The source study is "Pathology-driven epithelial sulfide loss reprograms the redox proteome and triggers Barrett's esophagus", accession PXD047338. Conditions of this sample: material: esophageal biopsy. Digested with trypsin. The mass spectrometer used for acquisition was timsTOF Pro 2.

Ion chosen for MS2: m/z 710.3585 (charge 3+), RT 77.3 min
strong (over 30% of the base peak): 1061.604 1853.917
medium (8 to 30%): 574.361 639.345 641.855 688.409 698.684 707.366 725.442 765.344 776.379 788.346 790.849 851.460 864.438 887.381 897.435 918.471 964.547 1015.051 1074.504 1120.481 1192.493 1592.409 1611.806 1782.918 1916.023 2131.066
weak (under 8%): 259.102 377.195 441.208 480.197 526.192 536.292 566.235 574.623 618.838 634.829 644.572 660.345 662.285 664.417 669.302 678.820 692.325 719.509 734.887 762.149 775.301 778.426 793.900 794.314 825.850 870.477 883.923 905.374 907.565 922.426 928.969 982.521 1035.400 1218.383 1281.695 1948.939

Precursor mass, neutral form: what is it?
Take the m/z, subtract 1.00728, multiply what remains by 3, and you get 2128.054 Da.

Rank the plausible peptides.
{"FQAGNGSWGYPIYNGTLKR": "almost certain"}

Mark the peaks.
574.361 = y5, 688.409 = y6, 851.460 = y7, 964.547 = y8, 1061.604 = y9, 1281.695 = y11, 1611.806 = y14, 1782.918 = y16, 1853.917 = y17, 662.285 = b7, 905.374 = b9, 918.471 = y17-H2O^2, 259.102 = b2-NH3, 887.381 = b9-H2O

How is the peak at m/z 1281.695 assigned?
Identity of m/z 1281.695: y11 - the last 11 residues (GYPIYNGTLKR), charge 1+.

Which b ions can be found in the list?
b7 and b9.